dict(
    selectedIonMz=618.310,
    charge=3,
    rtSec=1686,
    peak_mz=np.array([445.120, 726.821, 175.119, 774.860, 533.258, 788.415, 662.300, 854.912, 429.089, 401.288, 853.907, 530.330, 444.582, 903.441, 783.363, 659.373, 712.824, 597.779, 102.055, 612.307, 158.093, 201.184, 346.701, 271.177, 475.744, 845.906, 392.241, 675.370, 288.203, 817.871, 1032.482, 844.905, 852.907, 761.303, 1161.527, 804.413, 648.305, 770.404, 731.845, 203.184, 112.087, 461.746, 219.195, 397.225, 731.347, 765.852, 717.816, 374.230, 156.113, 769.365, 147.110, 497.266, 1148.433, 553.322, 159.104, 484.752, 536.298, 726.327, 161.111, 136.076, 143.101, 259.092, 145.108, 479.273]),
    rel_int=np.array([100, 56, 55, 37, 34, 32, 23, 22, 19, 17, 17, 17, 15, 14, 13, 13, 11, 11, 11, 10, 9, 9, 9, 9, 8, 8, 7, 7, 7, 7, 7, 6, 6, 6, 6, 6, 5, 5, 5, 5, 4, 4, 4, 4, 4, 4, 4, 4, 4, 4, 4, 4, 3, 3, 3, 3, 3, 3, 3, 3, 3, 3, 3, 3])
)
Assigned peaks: 175.119 y1, 288.203 y2, 401.288 y3, 530.330 y4, 659.373 y5, 788.415 y6, 903.441 y7, 1032.482 y8, 1161.527 y9, 731.347 y12²⁺, 392.241 b1, 479.273 b2, 536.298 b3, 346.701 b4²⁺, 475.744 b6²⁺, 533.258 b7²⁺, 597.779 b8²⁺, 662.300 b9²⁺, 726.821 b10²⁺, 783.363 b11²⁺, 158.093 y1-NH3, 271.177 y2-NH3, 770.404 y6-H2O, 675.370 b4-NH3, 804.413 b5-NH3, 717.816 b10-H2O²⁺, 774.860 b11-NH3²⁺, 612.307 p-H2O³⁺, 259.092 int EE, 102.055 immonium E, 112.087 immonium R-NH3, 731.845 y12²⁺+i
Proposed peptide: (+304.21)-SSGREEDEEELLR
Confidence: 99%
Close rivals: -
Modified residues: an iTRAQ 8-plex tag on the N-terminus
Formula: C68[13C]7H125N22[15N]O31
Monoisotopic mass: 1851.9117 Da
Intensity explained: 60%
Cleavages seen: 12 of 12
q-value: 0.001
Measured neutral mass: 1851.908 Da
Residues the ladder does not order: none

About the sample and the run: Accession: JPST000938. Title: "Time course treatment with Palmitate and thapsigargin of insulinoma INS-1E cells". Sample source (organism): Rattus rattus. The sample: material: INS-1E insulinoma cells; strain: INS-1E. Enzymatic digestion was performed using trypsin. Precursors were fragmented using HCD; instrument: LTQ Orbitrap Velos.